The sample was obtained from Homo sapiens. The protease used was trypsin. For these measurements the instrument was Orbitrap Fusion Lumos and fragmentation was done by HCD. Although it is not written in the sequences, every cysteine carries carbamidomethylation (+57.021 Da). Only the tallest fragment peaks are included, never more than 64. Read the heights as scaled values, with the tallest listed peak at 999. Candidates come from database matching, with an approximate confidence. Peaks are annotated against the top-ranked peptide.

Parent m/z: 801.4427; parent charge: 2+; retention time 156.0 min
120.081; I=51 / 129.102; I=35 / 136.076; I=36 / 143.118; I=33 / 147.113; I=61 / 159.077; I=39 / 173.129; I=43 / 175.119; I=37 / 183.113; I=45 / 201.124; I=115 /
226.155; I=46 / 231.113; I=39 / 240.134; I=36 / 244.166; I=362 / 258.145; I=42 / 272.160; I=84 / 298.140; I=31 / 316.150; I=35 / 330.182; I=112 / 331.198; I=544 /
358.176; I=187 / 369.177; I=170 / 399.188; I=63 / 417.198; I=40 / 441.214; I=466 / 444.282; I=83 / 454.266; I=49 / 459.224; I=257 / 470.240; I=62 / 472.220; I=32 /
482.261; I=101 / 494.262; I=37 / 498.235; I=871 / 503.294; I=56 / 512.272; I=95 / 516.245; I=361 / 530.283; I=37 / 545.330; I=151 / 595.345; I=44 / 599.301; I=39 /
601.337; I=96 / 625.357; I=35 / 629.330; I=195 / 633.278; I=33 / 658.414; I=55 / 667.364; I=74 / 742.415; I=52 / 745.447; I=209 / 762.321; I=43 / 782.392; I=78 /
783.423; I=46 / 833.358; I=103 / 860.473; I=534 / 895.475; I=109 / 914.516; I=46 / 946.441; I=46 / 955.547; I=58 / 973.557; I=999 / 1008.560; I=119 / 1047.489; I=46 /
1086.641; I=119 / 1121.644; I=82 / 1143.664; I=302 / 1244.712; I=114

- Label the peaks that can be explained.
  y1 +K = 147.113, y2 +P = 244.166, y3 +S = 331.198, y4 +I = 444.282, y5 +T = 545.330, y6 +L = 658.414, y7 +S = 745.447, y8 +D = 860.473, y9 +I = 973.557, y10 +I = 1086.641, y11 +G = 1143.664, y12 +T = 1244.712, b3 +[Gln->pyro-Glu]-QFV = 358.176, b4 +T = 459.224, b5 +G = 516.245, b6 +I = 629.330, b7 +I = 742.415, y1-H2O = 129.102, y2-H2O = 226.155, y9-H2O = 955.547, b4-H2O = 441.214, b5-H2O = 498.235, a2 = 231.113, a3 = 330.182, a6 = 601.337, int. TG = 159.077, int. VT-CO = 173.129, int. VT-H2O = 183.113, int. VT = 201.124, int. VTG-H2O = 240.134, int. VTG = 258.145, int. TGI = 272.160, int. IDS-H2O = 298.140, int. IDS = 316.150, int. DSLT = 417.198, Imm-F = 120.081

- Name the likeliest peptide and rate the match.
  [Gln->pyro-Glu]-QFVTGIIDSLTISPK (prob. 99%)
Probably co-isolated: MRDVVLSIVNDLTIAESNCPR [z=3] - y1 = 175.119, y5 = 633.278, y6 = 762.321, y7 = 833.358, b8 = 914.516, y8 = 946.441, y9 = 1047.489